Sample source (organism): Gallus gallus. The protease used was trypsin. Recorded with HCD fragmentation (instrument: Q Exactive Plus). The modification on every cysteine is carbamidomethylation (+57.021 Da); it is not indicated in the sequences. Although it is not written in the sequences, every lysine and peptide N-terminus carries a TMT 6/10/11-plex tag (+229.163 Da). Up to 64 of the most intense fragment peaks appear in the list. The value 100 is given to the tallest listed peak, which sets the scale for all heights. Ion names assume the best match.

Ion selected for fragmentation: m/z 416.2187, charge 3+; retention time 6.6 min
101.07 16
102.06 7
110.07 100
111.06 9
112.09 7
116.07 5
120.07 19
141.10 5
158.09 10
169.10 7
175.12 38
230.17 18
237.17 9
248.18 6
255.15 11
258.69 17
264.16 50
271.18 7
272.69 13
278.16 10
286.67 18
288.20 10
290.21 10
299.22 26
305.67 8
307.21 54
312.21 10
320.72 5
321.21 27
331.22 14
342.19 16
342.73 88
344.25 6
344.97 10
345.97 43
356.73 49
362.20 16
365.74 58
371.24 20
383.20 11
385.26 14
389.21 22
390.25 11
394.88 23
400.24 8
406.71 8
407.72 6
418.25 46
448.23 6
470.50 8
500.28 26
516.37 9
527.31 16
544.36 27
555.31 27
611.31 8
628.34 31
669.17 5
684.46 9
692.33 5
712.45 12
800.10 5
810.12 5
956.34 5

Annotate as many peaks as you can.
y1	175.12
y2	288.20
b1	331.22
b2	418.25
b3	555.31
b3(2+)	278.16
b4(2+)	342.19
b5(2+)	406.71
y1-NH3	158.09
y2-NH3	271.18
y3-CH4SO	371.24
y4-CH4SO	500.28
y5-CH4SO	628.34
b2-H2O	400.24
a2	390.25
a3	527.31
precursor-CH4SO(3+)	394.88
immonium Q	101.07
immonium E	102.06
immonium H	110.07
immonium R-NH3	112.09
cleaved tag	230.17

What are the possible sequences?
TSHQEM[+15.9949]IR
P(correct): 99%
Not ruled out: nothing close

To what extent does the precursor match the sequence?
By calculation the m/z is 416.2186, which means an error of +0.3 ppm.